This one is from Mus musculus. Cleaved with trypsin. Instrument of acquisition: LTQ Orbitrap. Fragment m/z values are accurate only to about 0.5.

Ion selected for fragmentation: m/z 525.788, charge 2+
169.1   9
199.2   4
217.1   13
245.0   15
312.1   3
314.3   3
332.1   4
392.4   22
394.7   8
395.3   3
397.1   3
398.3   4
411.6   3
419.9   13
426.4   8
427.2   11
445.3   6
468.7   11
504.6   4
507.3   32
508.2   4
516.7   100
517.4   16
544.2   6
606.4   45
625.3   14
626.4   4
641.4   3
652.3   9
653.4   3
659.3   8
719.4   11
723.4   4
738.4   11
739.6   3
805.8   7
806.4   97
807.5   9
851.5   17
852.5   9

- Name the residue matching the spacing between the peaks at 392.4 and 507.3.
  Observed 114.9, residue mass 115.0, matched to aspartate (D).

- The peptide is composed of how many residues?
  A total of 9 residues.

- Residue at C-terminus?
  That is arginine (R).

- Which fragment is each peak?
  516.7 (prec-H2O++), 806.4 (y7), 606.4 (y5), 507.3 (y4), 392.4 (y3), 245.0 (b2), 217.1 (a2), 719.4 (y6), 738.4 (b7-H2O), 427.2 (b4-H2O), 807.5 (y7 13C), 659.3 (b6), 544.2 (b5), 445.3 (b4), 508.2 (y4 13C), 332.1 (b3), 739.6 (b7-H2O 13C), 314.3 (b3-H2O), 641.4 (b6-H2O)

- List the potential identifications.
  IMSIVDPNR(+6) (prob. 99%)

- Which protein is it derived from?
  Alpha-actinin-1 (Actn1, Q7TPR4), residues 795 to 803.

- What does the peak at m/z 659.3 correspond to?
  The ion b6 gives the peak at m/z 659.3; it corresponds to the first 6 residues (IMSIVD), charge 1+.

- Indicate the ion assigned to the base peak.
  m/z 516.7 represents prec-H2O++, namely the whole peptide after loss of water.

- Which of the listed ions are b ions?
  b2, b3, b4, b5 and b6.